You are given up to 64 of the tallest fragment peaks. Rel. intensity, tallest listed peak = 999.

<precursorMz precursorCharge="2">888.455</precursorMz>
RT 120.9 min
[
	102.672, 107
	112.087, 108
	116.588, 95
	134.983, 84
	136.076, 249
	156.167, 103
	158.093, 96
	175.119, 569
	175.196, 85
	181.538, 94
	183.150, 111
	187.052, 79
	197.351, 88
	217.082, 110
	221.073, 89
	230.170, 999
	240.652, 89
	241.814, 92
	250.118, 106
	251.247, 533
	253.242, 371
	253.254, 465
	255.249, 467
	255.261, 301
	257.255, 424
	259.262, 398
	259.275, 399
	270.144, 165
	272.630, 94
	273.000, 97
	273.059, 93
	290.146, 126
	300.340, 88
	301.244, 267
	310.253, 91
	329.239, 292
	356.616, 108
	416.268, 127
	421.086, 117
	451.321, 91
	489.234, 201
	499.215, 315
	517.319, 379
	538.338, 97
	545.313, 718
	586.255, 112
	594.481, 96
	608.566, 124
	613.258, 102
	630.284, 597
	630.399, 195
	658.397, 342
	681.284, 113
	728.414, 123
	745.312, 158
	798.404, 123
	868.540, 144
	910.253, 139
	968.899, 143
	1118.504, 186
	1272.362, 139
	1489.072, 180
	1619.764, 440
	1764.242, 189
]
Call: [TMT6plex]-VSELPIYDNPEDR
Est. probability: 99%
Chemical formula: C75[13C]4H123N18[15N]O27
Theoretical neutral mass: 1774.8940 Da
Intensity explained: 45%
Bonds covered: 9 of 12
From protein: MICOS complex subunit (MGAL_10B004737, A0A8B6DVZ6)
Protein positions: 19-31
Neutral mass: 1774.895 Da
Order taken from the database: P5-I6, N9-E11
Assigned peaks:
m/z 230.170: cleaved tag
m/z 545.313: b3
m/z 630.284: y5
m/z 175.119: y1
m/z 517.319: a3
m/z 658.397: b4
m/z 499.215: y4-NH3
m/z 329.239: b1
m/z 301.244: a1
m/z 136.076: imm Y
m/z 489.234: internal-PIYD
m/z 630.399: a4
m/z 1118.504: y9
m/z 745.312: y6
m/z 868.540: b6
m/z 416.268: b2
m/z 290.146: y2
m/z 112.087: imm R-NH3
m/z 613.258: y5-NH3
m/z 158.093: y1-NH3

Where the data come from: The sample under study is from Mytilus galloprovincialis. The sample: material: oocytes; multiplexed conditions: seawater control, DMSO 1.5 M, ethylene glycol 1.5 M, each cryoprotectant with flash freezing or monitored slow freezing; fraction: 2. Proteolysis: trypsin. Mass spectrometer: LTQ Orbitrap Elite.